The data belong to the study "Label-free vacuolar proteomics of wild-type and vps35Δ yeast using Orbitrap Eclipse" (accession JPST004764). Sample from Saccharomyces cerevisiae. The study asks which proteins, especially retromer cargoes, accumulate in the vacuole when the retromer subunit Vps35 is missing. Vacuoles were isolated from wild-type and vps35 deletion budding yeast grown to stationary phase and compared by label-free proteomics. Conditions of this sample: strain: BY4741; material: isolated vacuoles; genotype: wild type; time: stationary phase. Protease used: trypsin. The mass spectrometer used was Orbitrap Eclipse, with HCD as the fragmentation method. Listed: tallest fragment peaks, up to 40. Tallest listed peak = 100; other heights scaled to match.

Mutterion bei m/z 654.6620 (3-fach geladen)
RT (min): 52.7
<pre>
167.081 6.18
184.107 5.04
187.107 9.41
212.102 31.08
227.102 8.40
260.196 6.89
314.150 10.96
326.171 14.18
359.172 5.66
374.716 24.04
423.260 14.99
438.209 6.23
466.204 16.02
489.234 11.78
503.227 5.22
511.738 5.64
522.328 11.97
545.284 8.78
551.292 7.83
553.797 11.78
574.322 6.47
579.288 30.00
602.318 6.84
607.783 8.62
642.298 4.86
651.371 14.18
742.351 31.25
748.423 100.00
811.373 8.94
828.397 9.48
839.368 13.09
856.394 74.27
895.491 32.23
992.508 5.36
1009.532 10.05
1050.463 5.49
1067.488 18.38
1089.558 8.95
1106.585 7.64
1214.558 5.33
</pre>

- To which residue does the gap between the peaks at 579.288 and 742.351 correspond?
  gap=163.063; residue=tyrosine (Y); residue mass=163.063

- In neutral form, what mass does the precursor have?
  It comes to 1960.964 Da, via (m/z − 1.00728) × 3.

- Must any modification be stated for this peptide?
  No reportable modification.

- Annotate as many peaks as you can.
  [(260.196, "y(2) +LK"), (423.260, "y(3) +Y"), (522.328, "y(4) +V"), (651.371, "y(5) +E"), (748.423, "y(6) +P"), (374.716, "y(6)^2"), (895.491, "y(7) +F"), (1009.532, "y(8) +N"), (1106.585, "y(9) +P"), (553.797, "y(9)^2"), (466.204, "b(4)"), (579.288, "b(5) +L"), (742.351, "b(6) +Y"), (856.394, "b(7) +N"), (1067.488, "b(9) +PN"), (1214.558, "b(10) +F"), (607.783, "b(10)^2"), (992.508, "y(8)-17"), (1089.558, "y(9)-17"), (545.284, "y(9)-17^2"), (839.368, "b(7)-17"), (1050.463, "b(9)-17"), (187.107, "a(2)"), (438.209, "a(4)"), (551.292, "a(5)"), (828.397, "a(7)"), (184.107, "int NP-28"), (212.102, "int NP"), (227.102, "int PE"), (326.171, "int PEV"), (359.172, "int PNF"), (489.234, "int PEVY"), (602.318, "int PEVYL")]

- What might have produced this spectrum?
  DVNHLYNPNFPEVYLK
Reliability: high
Alternative assignments: none

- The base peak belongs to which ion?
  The peak at m/z 748.423 comes from y(6), that is, the last 6 residues (PEVYLK), charge 1+.

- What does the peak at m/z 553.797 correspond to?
  The ion at m/z 553.797 is y(9)^2, corresponding to the last 9 residues (PNFPEVYLK), charge 2+.

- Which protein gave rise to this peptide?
  Vacuolar aminopeptidase 1 (APE1, P14904), residues 385 to 400.

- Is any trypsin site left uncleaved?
  Count: 0.